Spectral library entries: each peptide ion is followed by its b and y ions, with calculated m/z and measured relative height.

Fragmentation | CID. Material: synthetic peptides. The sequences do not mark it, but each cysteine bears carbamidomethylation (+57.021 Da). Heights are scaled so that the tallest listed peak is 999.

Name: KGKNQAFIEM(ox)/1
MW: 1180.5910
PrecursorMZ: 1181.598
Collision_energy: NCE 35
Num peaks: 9
556.320 40 b5+
627.357 120 b6+
754.344 20 y6+
774.426 250 b7+
868.387 40 y7+
887.510 729 b8+
996.482 80 y8+
1016.552 999 b9+
1053.503 320 y9+

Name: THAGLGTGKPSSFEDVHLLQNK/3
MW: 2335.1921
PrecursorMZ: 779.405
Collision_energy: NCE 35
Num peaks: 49
239.114 60 b2+
261.156 30 y2+
310.151 70 b3+
319.666 10 b7++
367.172 40 b4+
376.724 10 y6++
389.214 30 y3+
412.225 20 b9++
426.259 30 y7++
460.751 20 b10++
480.257 90 b5+
483.772 20 y8++
502.298 100 y4+
504.267 30 b11++
537.278 30 b6+
547.783 30 b12++
615.382 150 y5+
621.828 50 y10++
638.326 50 b7+
665.344 70 y11++
685.839 90 b14++
695.347 110 b8+
708.859 30 y12++
743.352 230 b15++
752.441 200 y6+
757.386 380 y13++
792.886 30 b16++
821.433 60 y14++
823.442 90 b9+
849.944 140 y15++
851.510 110 y7+
861.416 140 b17++
900.468 70 y16++
917.958 150 b18++
920.495 110 b10+
928.979 370 y17++
966.537 50 y8+
974.500 130 b19++
985.521 130 y18++
1007.527 30 b11+
1014.031 450 y19++
1038.529 150 b20++
1049.550 999 y20++
1094.559 20 b12+
1095.579 70 y9+
1242.648 30 y10+
1329.680 50 y11+
1485.697 20 b15+
1513.765 80 y13+

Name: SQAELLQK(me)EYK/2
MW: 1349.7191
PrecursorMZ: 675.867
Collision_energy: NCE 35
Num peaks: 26
216.098 80 b2+
287.135 80 b3+
310.176 310 y2+
355.198 10 y5++
411.740 40 y6++
416.178 120 b4+
439.219 100 y3+
456.761 40 b8++
468.282 40 y7++
521.282 50 b9++
529.262 190 b5+
532.803 20 y8++
568.322 400 y9++
581.329 200 y4+
602.814 100 b10++
632.351 260 y10++
642.346 180 b6+
709.388 180 y5+
770.404 80 b7+
822.472 320 y6+
912.515 40 b8+
935.556 390 y7+
1041.557 999 b9+
1064.599 200 y8+
1135.636 370 y9+
1204.621 300 b10+

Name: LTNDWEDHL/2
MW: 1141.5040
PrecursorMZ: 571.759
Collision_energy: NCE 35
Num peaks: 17
215.139 240 b2+
269.161 50 y2+
329.182 20 b3+
384.188 120 y3+
444.209 190 b4+
464.693 150 y7++
506.212 110 b8++
513.230 260 y4+
515.217 170 y8++
630.288 70 b5+
699.310 400 y5+
759.331 40 b6+
814.337 250 y6+
874.358 30 b7+
928.380 999 y7+
1011.417 30 b8+
1029.427 150 y8+